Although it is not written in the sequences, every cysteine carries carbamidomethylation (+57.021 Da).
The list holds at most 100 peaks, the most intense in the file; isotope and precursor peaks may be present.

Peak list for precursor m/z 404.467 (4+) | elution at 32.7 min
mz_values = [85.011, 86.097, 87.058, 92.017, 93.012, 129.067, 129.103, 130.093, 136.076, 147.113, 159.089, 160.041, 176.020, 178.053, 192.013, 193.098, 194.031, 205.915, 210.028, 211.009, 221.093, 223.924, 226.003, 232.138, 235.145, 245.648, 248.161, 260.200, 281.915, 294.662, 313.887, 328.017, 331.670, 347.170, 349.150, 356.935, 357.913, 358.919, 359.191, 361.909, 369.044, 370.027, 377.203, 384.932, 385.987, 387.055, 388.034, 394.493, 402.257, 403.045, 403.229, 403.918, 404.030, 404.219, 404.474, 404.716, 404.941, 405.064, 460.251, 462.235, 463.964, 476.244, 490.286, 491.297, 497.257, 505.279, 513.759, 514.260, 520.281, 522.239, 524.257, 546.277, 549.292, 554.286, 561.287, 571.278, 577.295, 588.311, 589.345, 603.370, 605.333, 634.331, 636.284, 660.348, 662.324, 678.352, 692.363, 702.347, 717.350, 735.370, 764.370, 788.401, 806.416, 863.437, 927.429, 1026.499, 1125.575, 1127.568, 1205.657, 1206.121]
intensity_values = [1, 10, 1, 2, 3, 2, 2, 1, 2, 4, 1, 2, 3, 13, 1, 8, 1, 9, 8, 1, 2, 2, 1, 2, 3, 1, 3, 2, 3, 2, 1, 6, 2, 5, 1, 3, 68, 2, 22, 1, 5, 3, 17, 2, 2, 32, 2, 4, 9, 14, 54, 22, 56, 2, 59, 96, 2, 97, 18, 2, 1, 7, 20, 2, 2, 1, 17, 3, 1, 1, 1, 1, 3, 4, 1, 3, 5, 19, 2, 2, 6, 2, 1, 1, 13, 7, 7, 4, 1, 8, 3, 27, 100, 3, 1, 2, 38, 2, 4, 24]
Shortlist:
1. VYKNPHTGELVETK - probable, 90%
Mods: none; Molecular formula: C72H115N19O23; Explained intensity: 8%; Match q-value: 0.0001; Observed mass: 1613.839 Da
Annotated peaks:
147.11	y1+
248.16	y2+
377.20	y3+
505.28	b4+
1026.50	b9+
513.76	b9++
129.10	y1-H2O+
359.19	y3-H2O+
561.29	b10-H2O++
235.15	a2+
86.10	imm(L/I)
136.08	imm(Y)
514.26	b9++ iso1

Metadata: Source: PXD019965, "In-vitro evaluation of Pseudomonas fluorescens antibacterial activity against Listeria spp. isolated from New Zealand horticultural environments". Source organism: Pseudomonas fluorescens. Sample details: material: cells; medium: BHI broth; time: 24 h growth; extract: whole-cell lysate, tryptic digest. For digestion, trypsin was used. Data acquired on TripleTOF 6600.